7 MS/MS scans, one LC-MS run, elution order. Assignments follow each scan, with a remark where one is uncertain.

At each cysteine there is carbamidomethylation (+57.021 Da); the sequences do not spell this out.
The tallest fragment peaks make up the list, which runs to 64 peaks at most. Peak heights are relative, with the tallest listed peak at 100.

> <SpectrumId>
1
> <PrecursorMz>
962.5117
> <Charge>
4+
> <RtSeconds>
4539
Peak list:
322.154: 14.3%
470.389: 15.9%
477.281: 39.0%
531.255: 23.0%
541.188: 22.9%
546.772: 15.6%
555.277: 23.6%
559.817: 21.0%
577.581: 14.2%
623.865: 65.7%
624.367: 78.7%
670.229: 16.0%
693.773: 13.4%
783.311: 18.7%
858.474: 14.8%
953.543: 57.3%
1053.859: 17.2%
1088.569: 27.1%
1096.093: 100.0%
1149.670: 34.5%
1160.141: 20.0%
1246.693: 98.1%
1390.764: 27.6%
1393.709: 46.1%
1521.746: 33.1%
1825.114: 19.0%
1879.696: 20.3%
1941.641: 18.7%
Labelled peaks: 953.543 y9, 477.281 y9++, 1149.670 y11 +PV, 1246.693 y12 +P, 623.865 y12++, 1390.764 y14 +GS, 1096.093 y24++, 1160.141 y25++ +K, 541.188 b5-NH3, 670.229 b6-NH3, 783.311 b7-NH3, 624.367 y12++ isotope
Top hit: QGDQEELLTLAVTEKPPAPAGPAAAGSPPVPAQGSPLRK via the M+1 peak (prob. 55%)

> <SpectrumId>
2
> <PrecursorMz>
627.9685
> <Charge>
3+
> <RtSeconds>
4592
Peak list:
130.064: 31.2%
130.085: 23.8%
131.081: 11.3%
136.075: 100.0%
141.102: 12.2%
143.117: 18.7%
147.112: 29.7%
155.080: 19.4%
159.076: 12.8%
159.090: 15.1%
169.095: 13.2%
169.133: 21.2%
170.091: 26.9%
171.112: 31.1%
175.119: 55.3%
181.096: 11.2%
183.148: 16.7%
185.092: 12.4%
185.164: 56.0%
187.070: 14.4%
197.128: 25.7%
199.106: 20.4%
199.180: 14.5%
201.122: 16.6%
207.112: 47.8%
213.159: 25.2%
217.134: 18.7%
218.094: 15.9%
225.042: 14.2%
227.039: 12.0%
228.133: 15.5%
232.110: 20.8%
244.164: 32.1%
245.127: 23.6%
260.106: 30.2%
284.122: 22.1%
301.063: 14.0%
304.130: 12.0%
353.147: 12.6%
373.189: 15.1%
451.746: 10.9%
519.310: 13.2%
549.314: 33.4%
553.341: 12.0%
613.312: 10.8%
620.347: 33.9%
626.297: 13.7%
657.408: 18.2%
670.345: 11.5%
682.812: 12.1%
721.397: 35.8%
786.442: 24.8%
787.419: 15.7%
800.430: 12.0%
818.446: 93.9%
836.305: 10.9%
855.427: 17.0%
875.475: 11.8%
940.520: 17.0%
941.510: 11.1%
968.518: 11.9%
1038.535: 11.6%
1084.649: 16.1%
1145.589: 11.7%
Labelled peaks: 175.119 y1 +R, 549.314 y5, 620.347 y6 +A, 721.397 y7 +T, 818.446 y8 +P, 800.430 y8-H2O, 451.746 y9-NH3++, 1145.589 y11-H2O, 218.094 a2
Top hit: NMQDAASPFTPTAGFGIR via the M+1 peak (prob. 90%)
Share of listed intensity explained: 21%; Backbone bonds with an ion: 5 of 17; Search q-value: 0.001; Order taken from the database: N1-T10, G14-I17

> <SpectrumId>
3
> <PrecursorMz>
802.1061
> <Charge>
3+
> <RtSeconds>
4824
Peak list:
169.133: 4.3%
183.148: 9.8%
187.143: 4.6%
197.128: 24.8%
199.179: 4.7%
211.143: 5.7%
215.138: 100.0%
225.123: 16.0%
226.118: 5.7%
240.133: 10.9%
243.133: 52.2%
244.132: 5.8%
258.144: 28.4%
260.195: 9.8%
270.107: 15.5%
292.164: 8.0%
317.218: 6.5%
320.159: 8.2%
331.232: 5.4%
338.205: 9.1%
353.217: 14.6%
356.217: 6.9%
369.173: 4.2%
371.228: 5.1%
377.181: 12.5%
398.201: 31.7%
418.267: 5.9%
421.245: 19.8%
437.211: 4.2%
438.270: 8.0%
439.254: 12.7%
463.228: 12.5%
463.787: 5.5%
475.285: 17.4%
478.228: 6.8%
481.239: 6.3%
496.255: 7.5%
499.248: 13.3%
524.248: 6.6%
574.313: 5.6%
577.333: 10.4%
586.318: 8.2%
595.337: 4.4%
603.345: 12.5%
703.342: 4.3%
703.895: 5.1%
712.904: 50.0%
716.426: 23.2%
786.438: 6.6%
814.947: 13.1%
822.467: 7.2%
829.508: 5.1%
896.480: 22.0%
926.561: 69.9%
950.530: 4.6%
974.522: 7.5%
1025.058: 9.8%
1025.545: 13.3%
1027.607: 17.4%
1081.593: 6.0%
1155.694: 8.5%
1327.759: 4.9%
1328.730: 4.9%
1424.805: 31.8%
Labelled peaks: 260.195 y2 +LK, 331.232 y3 +A, 418.267 y4 +S, 475.285 y5 +G, 603.345 y6 +Q, 716.426 y7 +I, 829.508 y8 +I, 926.561 y9 +P, 463.787 y9++, 1027.607 y10 +T, 1155.694 y11 +K, 1327.759 y13 +GD, 1424.805 y14 +P, 712.904 y14++, 786.438 y15++ +F, 814.947 y16++ +G, 896.480 y17++ +Y, 974.522 y18++ +K(fo), 1025.058 y19++ +T, 1081.593 y20++ +L, 243.133 b2 +EL, 356.217 b3 +L, 586.318 y6-NH3, 703.895 y14-H2O++, 225.123 b2-H2O, 338.205 b3-H2O, 439.254 b4-H2O, 595.337 b5-H2O, 215.138 a2, 183.148 int PI-CO, 211.143 int PI, 240.133 int TK(fo)-H2O, 258.144 int TK(fo), 270.107 int PGD, 292.164 int K(fo)Y-CO, 320.159 int K(fo)Y, 353.217 int LTK(fo)-H2O, 371.228 int LTK(fo), 377.181 int K(fo)YG, 398.201 int PGDK, 478.228 int TK(fo)YG, 499.248 int PGDKT, 524.248 int K(fo)YGF
Top hit: ELLTK(fo)YGFPGDKTPIIQGSALK (prob. 90%)
Share of listed intensity explained: 81%; Backbone bonds with an ion: 18 of 21; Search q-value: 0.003; Order taken from the database: E1-L2, G10-D11, L21-K22

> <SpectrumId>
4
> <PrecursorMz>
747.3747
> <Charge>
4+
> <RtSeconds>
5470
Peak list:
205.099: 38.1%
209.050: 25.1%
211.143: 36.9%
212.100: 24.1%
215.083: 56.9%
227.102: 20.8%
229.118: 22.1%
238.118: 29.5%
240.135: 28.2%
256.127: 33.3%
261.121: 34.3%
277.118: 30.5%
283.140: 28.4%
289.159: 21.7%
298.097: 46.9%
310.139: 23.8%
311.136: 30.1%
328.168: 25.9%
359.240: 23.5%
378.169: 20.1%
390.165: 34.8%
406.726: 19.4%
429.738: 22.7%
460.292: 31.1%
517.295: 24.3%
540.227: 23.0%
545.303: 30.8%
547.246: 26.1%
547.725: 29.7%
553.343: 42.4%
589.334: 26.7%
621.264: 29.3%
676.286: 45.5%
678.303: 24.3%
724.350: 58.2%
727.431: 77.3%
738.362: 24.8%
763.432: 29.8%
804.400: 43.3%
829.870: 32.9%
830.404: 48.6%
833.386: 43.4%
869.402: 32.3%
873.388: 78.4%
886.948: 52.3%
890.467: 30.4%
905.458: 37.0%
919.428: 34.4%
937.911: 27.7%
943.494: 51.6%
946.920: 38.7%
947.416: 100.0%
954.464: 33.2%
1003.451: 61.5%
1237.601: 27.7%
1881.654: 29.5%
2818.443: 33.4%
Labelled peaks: 517.295 y4, 727.431 y6 +PL, 804.400 y14++, 298.097 b2 +CH, 540.227 b4 +EL, 724.350 b6 +AL, 890.467 b8-H2O
Top hit: CHELALLADELLHTHGSDVM(ox)PLEQLK via the M+1 peak (prob. 60%)

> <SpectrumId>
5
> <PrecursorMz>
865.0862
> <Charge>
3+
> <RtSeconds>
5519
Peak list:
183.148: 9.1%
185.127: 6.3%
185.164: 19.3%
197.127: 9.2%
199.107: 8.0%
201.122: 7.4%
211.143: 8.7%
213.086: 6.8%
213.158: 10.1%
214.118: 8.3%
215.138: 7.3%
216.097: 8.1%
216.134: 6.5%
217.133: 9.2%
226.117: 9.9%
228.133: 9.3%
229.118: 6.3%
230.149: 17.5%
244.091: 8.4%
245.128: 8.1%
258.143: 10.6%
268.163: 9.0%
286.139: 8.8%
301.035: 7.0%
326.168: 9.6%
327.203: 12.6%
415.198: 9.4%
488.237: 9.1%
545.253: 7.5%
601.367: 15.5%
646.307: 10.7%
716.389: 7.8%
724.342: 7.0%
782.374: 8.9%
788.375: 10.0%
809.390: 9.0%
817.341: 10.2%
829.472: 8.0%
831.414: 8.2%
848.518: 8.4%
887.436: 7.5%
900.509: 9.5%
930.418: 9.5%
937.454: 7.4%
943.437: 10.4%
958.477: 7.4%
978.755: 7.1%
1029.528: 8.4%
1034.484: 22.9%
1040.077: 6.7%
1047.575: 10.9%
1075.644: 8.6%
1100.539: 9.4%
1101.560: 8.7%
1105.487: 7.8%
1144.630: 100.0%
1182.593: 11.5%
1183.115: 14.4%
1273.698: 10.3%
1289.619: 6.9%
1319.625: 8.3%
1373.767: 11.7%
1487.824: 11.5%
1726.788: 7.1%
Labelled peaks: 488.237 y4, 545.253 y5 +G, 646.307 y6 +T, 788.375 y8 +AA, 887.436 y9 +V, 958.477 y10 +A, 1029.528 y11 +A, 1100.539 y12 +A, 268.163 b3 +PGL, 415.198 b4 +M(ox), 817.341 b8, 930.418 b9 +I, 782.374 b15++, 1101.560 b23++, 258.143 y2-H2O, 809.390 b16-NH3++, 214.118 int AAA
Top hit: PGLM(ox)SADEIFSKAEAAAVAATGPDEK via the M+1 peak (prob. 98%)
Share of listed intensity explained: 22%; Backbone bonds with an ion: 13 of 25; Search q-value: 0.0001; Order taken from the database: P1-L3, S5-E8, F10-E14, D24-K26

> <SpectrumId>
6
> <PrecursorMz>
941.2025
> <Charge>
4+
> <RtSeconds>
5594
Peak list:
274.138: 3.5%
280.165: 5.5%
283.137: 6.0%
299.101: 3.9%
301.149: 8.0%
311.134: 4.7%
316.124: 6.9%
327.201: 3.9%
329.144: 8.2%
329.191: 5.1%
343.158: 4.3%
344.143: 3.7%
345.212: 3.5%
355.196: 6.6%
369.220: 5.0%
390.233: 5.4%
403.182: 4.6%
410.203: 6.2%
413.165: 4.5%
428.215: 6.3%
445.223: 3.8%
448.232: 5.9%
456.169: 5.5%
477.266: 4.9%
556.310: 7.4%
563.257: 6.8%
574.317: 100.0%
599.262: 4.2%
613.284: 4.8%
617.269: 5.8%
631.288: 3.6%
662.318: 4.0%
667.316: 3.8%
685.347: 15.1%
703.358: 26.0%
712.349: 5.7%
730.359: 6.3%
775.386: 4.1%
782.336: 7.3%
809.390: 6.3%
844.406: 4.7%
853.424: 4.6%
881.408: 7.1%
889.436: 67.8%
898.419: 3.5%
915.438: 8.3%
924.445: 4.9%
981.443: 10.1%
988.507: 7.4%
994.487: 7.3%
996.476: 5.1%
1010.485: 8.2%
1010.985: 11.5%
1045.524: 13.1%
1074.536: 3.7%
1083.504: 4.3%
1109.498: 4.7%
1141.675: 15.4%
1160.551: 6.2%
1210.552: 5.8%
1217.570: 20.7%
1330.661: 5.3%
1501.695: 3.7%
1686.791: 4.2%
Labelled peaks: 448.232 y3 +LCR, 563.257 y4 +D, 662.318 y5 +V, 809.390 y6 +F, 981.443 y8 +GD, 1109.498 y9 +Q, 1210.552 y10 +T, 1010.485 b18++, 1010.985 b18++ isotope
Top hit: SRGEGYKVELIQGFPDNEPISAYTQGDFVDLCR via the M+1 peak (prob. 80%); else SRGEGYKVELIQ(deam)GFPDNEPISAYTQGDFVDLCR (prob. 5%)
Either deamidation, or the instrument picked a heavier isotope.

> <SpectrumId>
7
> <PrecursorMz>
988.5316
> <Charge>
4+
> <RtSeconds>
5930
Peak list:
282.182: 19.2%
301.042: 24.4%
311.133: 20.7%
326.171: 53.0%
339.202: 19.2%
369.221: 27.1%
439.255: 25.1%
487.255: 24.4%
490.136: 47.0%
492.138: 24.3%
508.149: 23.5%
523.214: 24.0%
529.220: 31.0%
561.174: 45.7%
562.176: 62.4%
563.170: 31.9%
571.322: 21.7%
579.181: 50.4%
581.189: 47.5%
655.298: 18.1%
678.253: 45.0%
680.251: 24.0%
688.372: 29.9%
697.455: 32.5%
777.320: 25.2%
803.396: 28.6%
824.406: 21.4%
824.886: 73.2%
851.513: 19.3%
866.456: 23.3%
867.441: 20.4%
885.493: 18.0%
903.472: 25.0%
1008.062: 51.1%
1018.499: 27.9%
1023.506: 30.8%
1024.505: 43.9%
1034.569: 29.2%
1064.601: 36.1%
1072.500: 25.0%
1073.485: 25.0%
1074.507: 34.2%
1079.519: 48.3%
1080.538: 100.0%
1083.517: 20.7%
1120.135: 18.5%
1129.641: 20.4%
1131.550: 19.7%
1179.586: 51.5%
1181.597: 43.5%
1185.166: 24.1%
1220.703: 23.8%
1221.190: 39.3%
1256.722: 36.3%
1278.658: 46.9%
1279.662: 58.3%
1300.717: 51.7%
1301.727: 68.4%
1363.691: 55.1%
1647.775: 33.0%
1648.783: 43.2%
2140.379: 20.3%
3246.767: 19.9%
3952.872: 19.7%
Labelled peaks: 697.455 y6, 1008.062 y18++, 1064.601 y19++ +I, 1185.166 y21++ +LQ, 1220.703 y22++ +A, 866.456 b8, 1120.135 y20-NH3++, 311.133 b3-H2O, 523.214 b5-H2O
Top hit: EAQPDLIVSDCPLAALQIDQASQAIRPTLHPIQIVK via the M+2 peak (prob. 55%)

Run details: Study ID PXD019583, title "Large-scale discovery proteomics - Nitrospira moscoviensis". Sample organism: Nitrospira moscoviensis. Recorded for this sample: run type: fraction series; strain: M-1; genome: NZ_CP011801.1; material: cells; medium: NOB mineral salts medium with nitrite; setting: membrane bioreactor, steady state; extract: soluble protein fraction, high pH reversed-phase fractionated; fraction: high pH fraction 6. Protease for the digest: trypsin. The instrument used was Q Exactive.